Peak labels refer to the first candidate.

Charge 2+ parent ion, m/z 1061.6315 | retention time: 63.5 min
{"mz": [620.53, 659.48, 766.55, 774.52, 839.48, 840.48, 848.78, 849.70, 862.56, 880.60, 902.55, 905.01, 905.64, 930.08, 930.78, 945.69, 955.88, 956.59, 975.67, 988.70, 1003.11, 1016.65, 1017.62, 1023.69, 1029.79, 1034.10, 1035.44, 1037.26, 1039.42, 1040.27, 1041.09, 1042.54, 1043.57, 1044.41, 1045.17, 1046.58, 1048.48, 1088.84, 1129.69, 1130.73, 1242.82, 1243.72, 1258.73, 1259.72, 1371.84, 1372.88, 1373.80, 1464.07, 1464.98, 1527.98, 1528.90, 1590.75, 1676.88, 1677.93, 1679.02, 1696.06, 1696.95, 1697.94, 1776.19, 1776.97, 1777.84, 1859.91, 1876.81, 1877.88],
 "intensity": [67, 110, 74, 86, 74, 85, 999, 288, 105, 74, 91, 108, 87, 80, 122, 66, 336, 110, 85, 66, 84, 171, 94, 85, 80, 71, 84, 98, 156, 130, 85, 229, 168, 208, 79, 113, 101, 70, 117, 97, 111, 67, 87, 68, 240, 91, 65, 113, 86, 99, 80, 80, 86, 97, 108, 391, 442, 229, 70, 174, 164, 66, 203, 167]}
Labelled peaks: 659.48: y6 | 774.52: y7 | 848.78: y16(2+) | 862.56: b9-H2O | 880.60: b9 | 902.55: y8 | 905.01: y17(2+) | 930.08: b18-H2O(2+) | 955.88: y18(2+) | 975.67: b10-H2O | 988.70: b19(2+) | 1016.65: y9 | 1017.62: y9+i | 1088.84: b11-H2O | 1129.69: y10 | 1130.73: y10+i | 1242.82: y11 | 1243.72: y11+i | 1371.84: y12 | 1372.88: y12+i | 1527.98: y14 | 1528.90: y14+i | 1676.88: b16 | 1679.02: y16-NH3 | 1696.06: y16 | 1696.95: y16+i | 1776.19: b17
Hits:
1) VITLPAGVEIINKDNVVTVK [99%]
PTMs: none; Chemical formula: C96H168N24O29; Theoretical neutral mass: 2121.2409 Da; Mass error: +3.6 ppm; Taxon: Streptococcus agalactiae; Order taken from the database: V1-I2, P5-A6, G7-V8, N15-V16, T18-V19

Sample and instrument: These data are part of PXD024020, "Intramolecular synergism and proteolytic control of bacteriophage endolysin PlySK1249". Organisms in this study: Streptococcus agalactiae FSL S3-026 and Streptococcus dysgalactiae subsp. equisimilis SK1249. Peptidoglycan digests were filtered (5 kDa) and C18-desalted; gel bands and FASP-digested fractions were trypsin-digested. Nano-LC C18 reversed phase, data-dependent HCD on Q Exactive Plus or Orbitrap Fusion. The peptides result from digestion with trypsin. Fragment m/z values are accurate only to about 0.5.